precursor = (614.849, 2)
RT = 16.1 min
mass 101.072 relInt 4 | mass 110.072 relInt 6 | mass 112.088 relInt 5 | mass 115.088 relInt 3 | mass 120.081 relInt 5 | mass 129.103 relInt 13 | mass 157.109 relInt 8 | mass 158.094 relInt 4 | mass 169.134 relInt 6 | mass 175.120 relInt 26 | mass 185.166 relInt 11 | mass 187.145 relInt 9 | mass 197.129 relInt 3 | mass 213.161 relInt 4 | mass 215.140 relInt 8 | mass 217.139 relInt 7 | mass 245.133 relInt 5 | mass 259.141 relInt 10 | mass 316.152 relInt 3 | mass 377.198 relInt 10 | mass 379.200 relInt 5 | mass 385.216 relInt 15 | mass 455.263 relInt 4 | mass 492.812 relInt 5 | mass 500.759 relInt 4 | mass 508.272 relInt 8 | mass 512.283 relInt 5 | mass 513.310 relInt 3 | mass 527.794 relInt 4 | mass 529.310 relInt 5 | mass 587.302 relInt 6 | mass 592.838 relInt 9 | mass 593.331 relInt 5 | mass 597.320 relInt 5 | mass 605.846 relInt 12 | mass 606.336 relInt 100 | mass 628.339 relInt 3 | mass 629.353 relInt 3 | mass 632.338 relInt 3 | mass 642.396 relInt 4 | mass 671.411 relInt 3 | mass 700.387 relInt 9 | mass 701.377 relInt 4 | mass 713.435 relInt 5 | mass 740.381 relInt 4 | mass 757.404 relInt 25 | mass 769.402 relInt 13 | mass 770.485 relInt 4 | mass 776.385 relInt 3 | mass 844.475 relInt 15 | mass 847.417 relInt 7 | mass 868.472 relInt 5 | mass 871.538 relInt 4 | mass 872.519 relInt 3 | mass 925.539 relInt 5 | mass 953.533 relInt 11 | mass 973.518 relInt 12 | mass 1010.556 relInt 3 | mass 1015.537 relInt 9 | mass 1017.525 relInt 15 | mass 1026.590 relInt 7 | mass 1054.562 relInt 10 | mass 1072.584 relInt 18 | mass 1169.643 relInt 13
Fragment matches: 112.088 -> immonium R-NH3 | 157.109 -> y(1)-H2O | 158.094 -> y(1)-NH3 | 169.134 -> PV-CO internal | 175.120 -> y(1) | 197.129 -> PV internal | 259.141 -> y(2)-NH3 | 379.200 -> b(7)(2+) | 385.216 -> b(3) | 455.263 -> y(4)-NH3 | 512.283 -> y(5)-NH3 | 527.794 -> b(10)(2+) | 529.310 -> y(5) | 587.302 -> b(5) | 605.846 -> parent-H2O(2+) | 606.336 -> parent-NH3(2+) | 642.396 -> y(6) | 700.387 -> b(6) | 713.435 -> y(7) | 740.381 -> b(7)-NH3 | 757.404 -> b(7) | 844.475 -> y(8) | 925.539 -> a(9) | 953.533 -> b(9) | 973.518 -> y(9) | 1054.562 -> b(10) | 1072.584 -> y(10)
Peptide: RVEMALGPVTR (prob. 99%)
Modified residues: none
Monoisotopic mass: 1227.6758 Da
Bonds covered: 9 of 10
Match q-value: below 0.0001
From protein: ATP phosphoribosyltransferase regulatory subunit (hisZ, A0A8S0VXX7)
Neutral mass: 1227.683 Da

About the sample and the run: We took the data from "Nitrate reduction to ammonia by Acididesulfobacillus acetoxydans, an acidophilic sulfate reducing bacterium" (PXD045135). Origin (species): Acididesulfobacillus acetoxydans. Conditions of this sample: strain: DSM 29876; material: cells; medium: anoxic basal medium with glycerol and yeast extract; time: mid-exponential phase; treatment: nitrate as electron acceptor (20 mM nitrate). The proteins had been digested by trypsin. Spectra were recorded on Orbitrap Exploris 480 using HCD fragmentation.